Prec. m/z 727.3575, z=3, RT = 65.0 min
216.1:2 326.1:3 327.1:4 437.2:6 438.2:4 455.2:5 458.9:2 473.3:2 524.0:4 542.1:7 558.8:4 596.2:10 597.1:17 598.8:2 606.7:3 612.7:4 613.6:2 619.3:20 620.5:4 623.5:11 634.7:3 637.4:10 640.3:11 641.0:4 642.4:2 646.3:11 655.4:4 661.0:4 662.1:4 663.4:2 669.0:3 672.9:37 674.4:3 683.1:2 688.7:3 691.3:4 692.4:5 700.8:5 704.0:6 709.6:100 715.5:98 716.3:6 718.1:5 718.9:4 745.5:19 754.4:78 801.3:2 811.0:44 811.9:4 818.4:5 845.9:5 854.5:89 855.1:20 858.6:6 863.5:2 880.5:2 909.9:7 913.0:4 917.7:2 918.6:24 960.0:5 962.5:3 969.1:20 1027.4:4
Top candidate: ENTQSLYVEAQTEEQVRR
Assignment confidence: 99%
Modifications: none; Error: +0.1 ppm; Intensity explained: 45%; Bond coverage: 7 of 17; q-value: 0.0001; Protein: DNA-directed RNA polymerase subunit epsilon (rpoY, Q931U1); Position in protein: 19-36; Organism: Staphylococcus aureus; Order not fixed by the main ion series: E1-N2, V8-E9, A10-R18
Peak labels:
216.1 2 ?
326.1 3 ?
327.1 4 b(3)-H2O
437.2 6 ?
438.2 4 ?
455.2 5 b(4)-H2O
458.9 2 ?
473.3 2 b(4)
524.0 4 ?
542.1 7 ?
558.8 4 y(9)++
596.2 10 ?
597.1 17 ?
598.8 2 ?
606.7 3 ?
612.7 4 ?
613.6 2 ?
619.3 20 ?
620.5 4 ?
623.5 11 y(10)++ or b(11)-H2O++
634.7 3 ?
637.4 10 ?
640.3 11 ?
641.0 4 ?
642.4 2 ?
646.3 11 y(16)+++
655.4 4 b(6)-H2O
661.0 4 ?
662.1 4 ?
663.4 2 ?
669.0 3 ?
672.9 37 y(11)++
674.4 3 ?
683.1 2 ?
688.7 3 ?
691.3 4 ?
692.4 5 ?
700.8 5 ?
704.0 6 ?
709.6 100 ?
715.5 98 ?
716.3 6 ?
718.1 5 ?
718.9 4 ?
745.5 19 y(12)-H2O++
754.4 78 y(12)++
801.3 2 ?
811.0 44 y(13)++
811.9 4 ?
818.4 5 b(7)-H2O
845.9 5 ?
854.5 89 y(14)++
855.1 20 ?
858.6 6 ?
863.5 2 ?
880.5 2 ?
909.9 7 ?
913.0 4 ?
917.7 2 ?
918.6 24 y(15)++
960.0 5 ?
962.5 3 ?
969.1 20 y(16)++
1027.4 4 ?

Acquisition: The sample originates from Staphylococcus aureus subsp. aureus str. Newman. The digest was prepared with trypsin. Fragmentation method: CID. Fragment m/z values are accurate only to about 0.5.